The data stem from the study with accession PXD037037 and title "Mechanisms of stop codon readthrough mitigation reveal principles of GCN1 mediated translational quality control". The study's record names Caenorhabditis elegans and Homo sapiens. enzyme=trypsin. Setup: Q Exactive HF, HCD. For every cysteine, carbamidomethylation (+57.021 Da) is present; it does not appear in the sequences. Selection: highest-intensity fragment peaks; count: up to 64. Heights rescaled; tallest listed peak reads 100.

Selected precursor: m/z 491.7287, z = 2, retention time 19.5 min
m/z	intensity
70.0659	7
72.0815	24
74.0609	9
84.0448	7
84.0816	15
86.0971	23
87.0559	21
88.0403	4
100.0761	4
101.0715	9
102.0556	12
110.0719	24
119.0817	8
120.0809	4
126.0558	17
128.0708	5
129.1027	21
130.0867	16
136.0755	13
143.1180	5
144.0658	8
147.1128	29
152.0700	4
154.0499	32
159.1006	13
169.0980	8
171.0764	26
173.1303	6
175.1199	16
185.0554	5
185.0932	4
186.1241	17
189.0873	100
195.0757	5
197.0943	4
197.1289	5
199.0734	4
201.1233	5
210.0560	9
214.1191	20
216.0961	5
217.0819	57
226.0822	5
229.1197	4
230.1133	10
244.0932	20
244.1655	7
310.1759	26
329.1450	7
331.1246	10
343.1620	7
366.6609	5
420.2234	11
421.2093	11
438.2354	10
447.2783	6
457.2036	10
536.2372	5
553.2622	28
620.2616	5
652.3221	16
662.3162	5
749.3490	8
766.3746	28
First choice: SENVDQYK
Conf.: 99%
Not ruled out: nothing close
Modifications: none; Elemental formula: C41H63N11O17; Calculated mass: 981.4403 Da; Error: +2.5 ppm; Share of listed intensity explained: 64%; Backbone bonds with an ion: 6 of 7; Precursor neutral mass: 981.443 Da
Assigned peaks: 147.1128 is y1 +K; 310.1759 is y2 +Y; 438.2354 is y3 +Q; 553.2622 is y4 +D; 766.3746 is y6 +NV; 217.0819 is b2 +SE; 331.1246 is b3 +N; 129.1027 is y1-H2O; 130.0867 is y1-NH3; 420.2234 is y3-H2O; 421.2093 is y3-NH3; 536.2372 is y4-NH3; 749.3490 is y6-NH3; 199.0734 is b2-H2O; 189.0873 is a2; 186.1241 is internal NV-CO; 214.1191 is internal NV; 216.0961 is internal EN-CO; 226.0822 is internal EN-H2O; 244.0932 is internal EN; 329.1450 is internal NVD; 343.1620 is internal ENV; 457.2036 is internal NVDQ; 72.0815 is immonium V; 84.0448 is immonium E-H2O; 84.0816 is immonium K-NH3; 87.0559 is immonium N; 88.0403 is immonium D; 101.0715 is immonium Q; 102.0556 is immonium E; 136.0755 is immonium Y